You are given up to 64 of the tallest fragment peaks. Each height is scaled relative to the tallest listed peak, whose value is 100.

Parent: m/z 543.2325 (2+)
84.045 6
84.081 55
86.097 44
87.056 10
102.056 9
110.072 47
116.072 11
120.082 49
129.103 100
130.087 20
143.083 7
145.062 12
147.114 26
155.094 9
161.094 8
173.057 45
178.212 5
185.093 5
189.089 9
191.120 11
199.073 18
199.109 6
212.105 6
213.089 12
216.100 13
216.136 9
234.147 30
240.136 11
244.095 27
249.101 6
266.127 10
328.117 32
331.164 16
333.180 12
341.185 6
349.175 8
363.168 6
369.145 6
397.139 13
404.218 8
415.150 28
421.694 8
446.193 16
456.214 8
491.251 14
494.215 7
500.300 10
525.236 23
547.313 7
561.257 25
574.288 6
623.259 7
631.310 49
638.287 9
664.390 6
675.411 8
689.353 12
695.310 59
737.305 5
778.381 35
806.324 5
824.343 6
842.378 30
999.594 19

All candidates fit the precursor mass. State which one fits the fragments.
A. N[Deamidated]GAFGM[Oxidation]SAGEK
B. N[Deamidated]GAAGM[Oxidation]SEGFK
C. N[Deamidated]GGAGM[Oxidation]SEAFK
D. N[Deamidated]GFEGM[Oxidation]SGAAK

A = N[Deamidated]GAFGM[Oxidation]SAGEK. b and y ions with a match: 10 for A, 5 for B, 2 for C and 2 for D.

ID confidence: 99%
Annotated peaks: y1 = 147.114 | y3 = 333.180 | y4 = 404.218 | y5 = 491.251 | y6 = 638.287 | y7 = 695.310 | y8 = 842.378 | y8^2+ = 421.694 | b2 = 173.057 | b3 = 244.095 | y1-H2O = 129.103 | y1-NH3 = 130.087 | y6-CH4SO = 574.288 | y7-CH4SO = 631.310 | y8-CH4SO = 778.381 | a2 = 145.062 | a3 = 216.100 | Imm-E-H2O = 84.045 | Imm-K-NH3 = 84.081 | Imm-E = 102.056 | Imm-F = 120.082